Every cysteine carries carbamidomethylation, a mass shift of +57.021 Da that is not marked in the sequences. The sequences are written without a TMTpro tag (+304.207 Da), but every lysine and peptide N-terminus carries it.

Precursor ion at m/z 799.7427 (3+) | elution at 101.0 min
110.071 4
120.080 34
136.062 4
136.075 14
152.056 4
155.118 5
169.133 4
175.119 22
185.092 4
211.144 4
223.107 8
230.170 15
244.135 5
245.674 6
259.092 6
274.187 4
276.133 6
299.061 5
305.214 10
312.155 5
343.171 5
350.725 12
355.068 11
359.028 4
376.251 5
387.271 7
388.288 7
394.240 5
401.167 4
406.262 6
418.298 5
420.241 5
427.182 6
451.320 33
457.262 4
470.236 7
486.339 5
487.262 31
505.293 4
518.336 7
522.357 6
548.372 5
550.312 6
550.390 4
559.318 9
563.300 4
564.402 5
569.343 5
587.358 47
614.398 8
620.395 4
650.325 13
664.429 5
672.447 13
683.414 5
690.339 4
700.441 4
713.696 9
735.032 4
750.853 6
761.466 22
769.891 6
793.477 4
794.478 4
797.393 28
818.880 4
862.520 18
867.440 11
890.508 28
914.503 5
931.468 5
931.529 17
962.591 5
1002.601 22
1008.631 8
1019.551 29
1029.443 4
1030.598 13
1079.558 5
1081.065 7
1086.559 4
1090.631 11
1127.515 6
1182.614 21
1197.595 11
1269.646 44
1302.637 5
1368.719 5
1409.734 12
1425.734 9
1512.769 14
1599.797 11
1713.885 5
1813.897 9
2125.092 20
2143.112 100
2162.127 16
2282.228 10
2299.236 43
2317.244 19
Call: RGS(ph)ISSGVSYEEFQVLVR 0.99
Modified residues: phosphorylation on S3 | Calculated mass: 2396.2062 Da | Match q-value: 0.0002 | Source protein: Polycystin-2 (Pkd2, O35245) | Protein's organism: Mus musculus | Measured neutral mass: 2396.206 Da
Peak annotations:
587.358  b3-H3PO4
1269.646  y10
120.080  immonium F
1019.551  y8
890.508  y7
175.119  y1
761.466  y6
1182.614  y9
931.529  b7-H3PO4
1512.769  y13
136.075  immonium Y
1030.598  b8-H3PO4
350.725  b4-H3PO4++
1409.734  b11-H3PO4
1197.595  b9-H2O
867.440  b5-H2O
1599.797  y14
305.214  cleaved tag
1425.734  y12
559.318  b9-H3PO4++
1813.897  b14-H3PO4
614.398  y5
387.271  y3
518.336  b2
259.092  internal-EE
276.133  internal-FQ
769.891  b12-H3PO4++
486.339  y4
343.171  b3++
1368.719  y11
394.240  b5-H3PO4++
274.187  y2
818.880  b12++
700.441  b4-H3PO4

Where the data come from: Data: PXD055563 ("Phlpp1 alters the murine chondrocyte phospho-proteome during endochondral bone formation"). The material is from Mus musculus. The sample: material: chondrocytes; extract: phosphopeptide enriched (Fe-NTA); fraction: 10. The digest was prepared with trypsin. These spectra were measured on Orbitrap Fusion Lumos.